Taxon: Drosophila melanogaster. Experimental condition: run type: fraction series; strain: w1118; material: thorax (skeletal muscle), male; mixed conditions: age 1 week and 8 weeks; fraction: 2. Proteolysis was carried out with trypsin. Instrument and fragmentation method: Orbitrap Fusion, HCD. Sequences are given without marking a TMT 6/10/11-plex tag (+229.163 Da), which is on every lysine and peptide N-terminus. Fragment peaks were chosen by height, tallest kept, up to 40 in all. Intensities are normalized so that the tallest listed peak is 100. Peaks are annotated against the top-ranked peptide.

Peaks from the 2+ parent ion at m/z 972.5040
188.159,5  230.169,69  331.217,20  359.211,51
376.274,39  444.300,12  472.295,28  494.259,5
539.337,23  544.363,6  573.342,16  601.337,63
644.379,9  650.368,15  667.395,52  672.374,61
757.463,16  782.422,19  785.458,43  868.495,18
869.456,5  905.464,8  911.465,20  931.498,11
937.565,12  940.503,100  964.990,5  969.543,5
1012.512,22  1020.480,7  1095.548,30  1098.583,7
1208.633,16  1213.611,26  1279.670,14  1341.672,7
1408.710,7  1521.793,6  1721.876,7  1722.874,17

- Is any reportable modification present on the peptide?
  Yes, the peptide is modified: oxidation on M6.

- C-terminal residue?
  Residue: lysine (K).

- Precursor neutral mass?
  First m/z − 1.00728, then × 2: 1942.993 Da.

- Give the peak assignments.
    230.169 cleaved tag
  331.217 a1
  359.211 b1
  376.274 y1
  444.300 a2
  472.295 b2
  539.337 y2
  573.342 a3
  601.337 b3
  644.379 a4
  650.368 y3-NH3
  667.395 y3
  672.374 b4
  757.463 a5
  782.422 y4
  785.458 b5
  868.495 b6-CH4SO
  911.465 y5
  940.503 precursor-CH4SO^2
  969.543 b7-CH4SO
  1012.512 y6
  1095.548 y7-CH4SO
  1098.583 b8-CH4SO
  1208.633 y8-CH4SO
  1213.611 b9-CH4SO
  1279.670 y9-CH4SO
  1341.672 b10-CH4SO
  1408.710 y10-CH4SO
  1521.793 y11-CH4SO

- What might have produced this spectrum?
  {"ELEALM[Oxidation]TEDQYK": "confident, 99%"}